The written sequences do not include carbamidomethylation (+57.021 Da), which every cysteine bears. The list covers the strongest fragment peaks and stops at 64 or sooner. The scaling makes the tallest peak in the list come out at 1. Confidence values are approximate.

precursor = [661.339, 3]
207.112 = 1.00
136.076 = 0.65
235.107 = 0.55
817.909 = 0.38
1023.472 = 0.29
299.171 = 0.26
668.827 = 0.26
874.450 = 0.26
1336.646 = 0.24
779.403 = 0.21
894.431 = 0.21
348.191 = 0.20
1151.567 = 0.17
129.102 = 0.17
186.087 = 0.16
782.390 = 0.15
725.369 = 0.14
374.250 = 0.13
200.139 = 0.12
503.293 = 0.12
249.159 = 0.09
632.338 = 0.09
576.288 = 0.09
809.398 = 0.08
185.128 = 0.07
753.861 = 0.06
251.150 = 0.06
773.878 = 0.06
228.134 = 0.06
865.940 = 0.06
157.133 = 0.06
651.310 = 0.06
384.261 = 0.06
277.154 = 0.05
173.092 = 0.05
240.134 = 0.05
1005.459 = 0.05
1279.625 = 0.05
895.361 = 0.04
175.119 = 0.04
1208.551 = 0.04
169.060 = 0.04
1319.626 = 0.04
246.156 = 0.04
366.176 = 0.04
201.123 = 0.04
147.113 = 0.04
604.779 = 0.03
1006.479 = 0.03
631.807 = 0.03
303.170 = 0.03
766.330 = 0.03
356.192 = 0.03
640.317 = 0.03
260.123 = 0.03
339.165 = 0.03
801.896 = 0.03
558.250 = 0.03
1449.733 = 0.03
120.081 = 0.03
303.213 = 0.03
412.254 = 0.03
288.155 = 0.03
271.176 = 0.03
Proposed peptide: AYLANIGQKEDFEEARK (99%)
Mods: none
Matched intensity: 88%
Protein: Argininosuccinate synthase (ASS1, P00966)
Organism: Homo sapiens
Annotation:
immonium F 120.08
y1-H2O+ 129.10
immonium Y 136.08
y1+ 147.11
internal LA-CO 157.13
internal LA 185.13
internal AN 186.09
internal NI-CO 200.14
a2+ 207.11
internal NI 228.13
b2+ 235.11
internal YL-CO 249.16
internal YL 277.15
internal LAN 299.17
y2+ 303.21
b3+ 348.19
internal ANIG 356.19
y3+ 374.25
internal LANI 412.25
y4+ 503.29
y9++ 576.29
y10-NH3++ 631.81
y5+ 632.34
y10++ 640.32
y11++ 668.83
y12++ 725.37
y13-NH3++ 773.88
y6+ 779.40
y13++ 782.39
y14-NH3++ 809.40
y14++ 817.91
y15-NH3++ 865.94
y15++ 874.45
y7+ 894.43
y8-H2O+ 1005.46
y8+ 1023.47
y9+ 1151.57
y10+ 1279.63
y11-NH3+ 1319.63
y11+ 1336.65
y12+ 1449.73

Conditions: Source species: Homo sapiens. Sample conditions: clinical group: histologically normal; time: fetal; material: liver; extract: basic reversed-phase peptide fractionation; method: basic reversed-phase fractionation, LTQ Orbitrap Elite; fraction: 20. Which fragmentation method? HCD.